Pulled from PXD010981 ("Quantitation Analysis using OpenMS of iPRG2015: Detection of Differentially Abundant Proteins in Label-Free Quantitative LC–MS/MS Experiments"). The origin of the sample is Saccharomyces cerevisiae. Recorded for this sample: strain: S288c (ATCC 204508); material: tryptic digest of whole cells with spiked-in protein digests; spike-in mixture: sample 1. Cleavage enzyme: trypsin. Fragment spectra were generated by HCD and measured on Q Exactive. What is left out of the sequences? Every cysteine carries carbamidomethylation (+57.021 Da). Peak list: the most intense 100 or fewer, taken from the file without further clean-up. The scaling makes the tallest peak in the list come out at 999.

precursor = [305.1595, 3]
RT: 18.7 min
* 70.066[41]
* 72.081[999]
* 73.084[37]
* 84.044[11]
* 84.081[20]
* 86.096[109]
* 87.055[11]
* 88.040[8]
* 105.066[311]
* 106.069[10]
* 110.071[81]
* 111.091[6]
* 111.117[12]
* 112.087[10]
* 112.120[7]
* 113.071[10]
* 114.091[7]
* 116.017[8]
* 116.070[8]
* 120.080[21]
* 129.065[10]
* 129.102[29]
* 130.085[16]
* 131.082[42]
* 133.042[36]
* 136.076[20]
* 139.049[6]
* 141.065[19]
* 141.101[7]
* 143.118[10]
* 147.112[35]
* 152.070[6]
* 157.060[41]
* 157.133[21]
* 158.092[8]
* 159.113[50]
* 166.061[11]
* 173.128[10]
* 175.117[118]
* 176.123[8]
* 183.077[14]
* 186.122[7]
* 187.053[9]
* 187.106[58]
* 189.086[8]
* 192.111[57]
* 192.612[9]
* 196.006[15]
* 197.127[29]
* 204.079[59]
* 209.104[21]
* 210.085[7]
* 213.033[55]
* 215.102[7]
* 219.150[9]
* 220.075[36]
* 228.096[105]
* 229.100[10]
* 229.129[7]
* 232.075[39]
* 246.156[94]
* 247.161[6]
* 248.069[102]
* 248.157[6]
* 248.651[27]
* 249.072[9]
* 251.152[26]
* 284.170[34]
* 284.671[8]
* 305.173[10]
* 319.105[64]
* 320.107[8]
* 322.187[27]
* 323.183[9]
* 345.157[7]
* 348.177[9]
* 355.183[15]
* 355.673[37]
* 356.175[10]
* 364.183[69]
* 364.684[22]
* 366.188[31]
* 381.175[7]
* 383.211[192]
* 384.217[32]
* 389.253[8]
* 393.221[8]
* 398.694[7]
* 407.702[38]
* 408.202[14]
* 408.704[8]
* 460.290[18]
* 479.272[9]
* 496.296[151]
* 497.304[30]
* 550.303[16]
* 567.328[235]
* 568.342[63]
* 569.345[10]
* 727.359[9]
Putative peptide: VSCAIHAR, 99%
Mods: only the fixed ones | Molecular formula: C37H64N14O11S | Monoisotopic mass: 912.4600 Da | Mass error: -3.6 ppm | Cleavages seen: 7 of 7 | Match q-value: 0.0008 | Termini: one end was not made by the enzyme | Stretches of unproven order: none
Matched peaks: 72.081 -> immonium V | 567.328 -> y5 | 383.211 -> y3 | 496.296 -> y4 | 175.117 -> y1 | 86.096 -> immonium L/I | 248.069 -> int(SC) | 246.156 -> y2 | 110.071 -> immonium H | 364.183 -> y6^2 | 319.105 -> int(SCA) | 204.079 -> int(CA-CO) | 187.106 -> b2 | 192.111 -> y3^2 | 159.113 -> a2 | 232.075 -> int(CA) | 407.702 -> y7^2 | 355.673 -> y6-NH3^2 | 73.084 -> immonium V+i | 133.042 -> immonium C(cam) | 220.075 -> int(SC-CO) | 284.170 -> y5^2 | 384.217 -> y3+i | 366.188 -> y3-NH3 | 497.304 -> y4+i | 322.187 -> int(AIH) | 248.651 -> y4^2 | 364.684 -> y6^2+i | 209.104 -> int(HA) | 550.303 -> y5-NH3 | 408.202 -> y7^2+i | 112.087 -> immonium R-NH3 | 356.175 -> y6-NH3^2+i | 727.359 -> y6 | 479.272 -> y4-NH3 | 249.072 -> int(SC)+i | 192.612 -> y3^2+i | 158.092 -> y1-NH3 | 284.671 -> y5^2+i | 176.123 -> y1+i | 320.107 -> int(SCA)+i | 393.221 -> int(AIHA) | 408.704 -> y7^2+2i | 345.157 -> int(CAI) | 229.129 -> y2-NH3 | 398.694 -> y7-H2O^2 | 247.161 -> y2+i